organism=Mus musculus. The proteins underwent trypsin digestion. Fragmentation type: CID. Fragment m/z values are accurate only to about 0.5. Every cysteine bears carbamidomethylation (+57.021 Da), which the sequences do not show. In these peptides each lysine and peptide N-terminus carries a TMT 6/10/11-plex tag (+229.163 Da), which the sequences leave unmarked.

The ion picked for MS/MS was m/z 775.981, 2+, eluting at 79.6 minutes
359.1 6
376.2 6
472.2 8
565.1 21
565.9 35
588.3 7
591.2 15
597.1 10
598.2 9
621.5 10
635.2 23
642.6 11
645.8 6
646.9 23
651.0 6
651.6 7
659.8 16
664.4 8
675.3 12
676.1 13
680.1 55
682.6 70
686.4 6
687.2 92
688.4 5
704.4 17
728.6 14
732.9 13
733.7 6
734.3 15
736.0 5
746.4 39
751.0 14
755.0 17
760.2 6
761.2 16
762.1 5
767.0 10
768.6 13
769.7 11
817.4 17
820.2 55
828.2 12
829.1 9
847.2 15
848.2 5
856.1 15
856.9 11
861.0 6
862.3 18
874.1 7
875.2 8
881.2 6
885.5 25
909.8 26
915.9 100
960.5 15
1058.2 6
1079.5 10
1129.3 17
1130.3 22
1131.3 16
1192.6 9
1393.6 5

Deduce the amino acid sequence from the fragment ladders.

The precursor is at m/z 775.981, its charge is 2+, and its neutral mass is 1549.947 Da.

The y ions, taken from the C-terminus, build up from water plus a proton (19.018):
y1 376.2: +357.2 = K(+229.16)
y3 591.2: +215.0 = a gap that fits N + T, or Q + S (order open)
y4 704.4: +113.2 = L/I
y5 817.4: +113.0 = L/I
y7 1079.5: +262.1 = a gap that fits D + F, or D + M(+15.99), or M + M, or V + Y (order open)
y8 1192.6: +113.1 = L/I
Subtracting the last y ion from MH+: 358.4 = E with the terminal +229.16

b ladder from the N-terminus, baseline proton = 1.007:
b2 472.2: +471.2 = a gap that fits E + L/I, or N + Q, after taking off the terminal +229.16 (order open)
b3 635.2: +163.0 = Y
b4 734.3: +99.1 = V
b6 960.5: +226.2 = a gap that fits E + P, or L/I + L/I (order open)
MH+ - H2O - last b ion: 572.4 = an unassigned stretch

Combined: ELYVLL{215.0}K. These steps give only the mass of each gap. Leu and Ile weigh the same, so both are written L.

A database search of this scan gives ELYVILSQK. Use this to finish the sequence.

Gap 215.0 -> SQ (215.091)
Total: 1549.949 Da calculated, 1549.947 Da from the precursor.

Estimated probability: 99%
What each peak is:
  376.2 y1
  472.2 b2
  591.2 y3
  635.2 b3
  686.4 y4-H2O
  704.4 y4
  734.3 b4
  767.0 prec-H2O 2+
  817.4 y5
  960.5 b6
  1079.5 y7
  1192.6 y8